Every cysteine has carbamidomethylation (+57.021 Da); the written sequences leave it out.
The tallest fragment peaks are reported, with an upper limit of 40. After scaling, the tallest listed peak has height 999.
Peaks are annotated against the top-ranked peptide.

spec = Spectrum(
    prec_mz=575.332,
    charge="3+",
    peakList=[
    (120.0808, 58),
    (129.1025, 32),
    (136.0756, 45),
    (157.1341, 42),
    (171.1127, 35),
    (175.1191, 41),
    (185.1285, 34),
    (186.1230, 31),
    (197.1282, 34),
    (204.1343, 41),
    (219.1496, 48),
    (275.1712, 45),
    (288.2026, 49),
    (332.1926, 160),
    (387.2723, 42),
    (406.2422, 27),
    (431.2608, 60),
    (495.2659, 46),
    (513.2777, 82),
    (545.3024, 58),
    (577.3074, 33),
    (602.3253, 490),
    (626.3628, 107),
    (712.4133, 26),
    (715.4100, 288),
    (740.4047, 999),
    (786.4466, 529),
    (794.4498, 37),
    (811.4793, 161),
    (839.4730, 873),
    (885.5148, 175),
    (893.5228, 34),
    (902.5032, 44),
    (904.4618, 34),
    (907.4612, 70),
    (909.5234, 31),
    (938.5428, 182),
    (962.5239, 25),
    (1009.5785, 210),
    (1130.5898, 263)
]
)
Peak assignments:
| m/z | ion |
|---|---|
| 204.1343 | y2 |
| 275.1712 | y3 |
| 332.1926 | y4 |
| 431.2608 | y5 |
| 545.3024 | y6 |
| 602.3253 | y7 |
| 715.4100 | y8 |
| 786.4466 | y9 |
| 885.5148 | y10 |
| 513.2777 | b5 |
| 626.3628 | b6 |
| 740.4047 | b7 |
| 839.4730 | b8 |
| 938.5428 | b9 |
| 1009.5785 | b10 |
| 129.1025 | y1-H2O |
| 186.1230 | y2-H2O |
| 495.2659 | b5-H2O |
| 712.4133 | a7 |
| 811.4793 | a8 |
| 157.1341 | AL-CO internal |
| 171.1127 | VA internal |
| 185.1285 | AL internal |
Leading candidate: RPATSLNVVALGNVGAGK (secure, 99%)
Mods: none; Intensity explained: 84%; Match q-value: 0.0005; Precursor neutral mass: 1722.974 Da; Order taken from the database: R1-S5, G17-K18

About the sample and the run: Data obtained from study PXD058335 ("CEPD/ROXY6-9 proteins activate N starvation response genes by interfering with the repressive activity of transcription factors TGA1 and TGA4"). Sampled organism(s): Arabidopsis thaliana. Experimental condition: strain: Col-0; material: root; treatment: biotin 150 µM, 1 h; extract: streptavidin pull-down of biotinylated proteins. Protein digestion was performed with trypsin. The spectra were recorded on Q Exactive HF. Processing: isotope clusters collapsed and converted to charge 1; other peaks left as measured.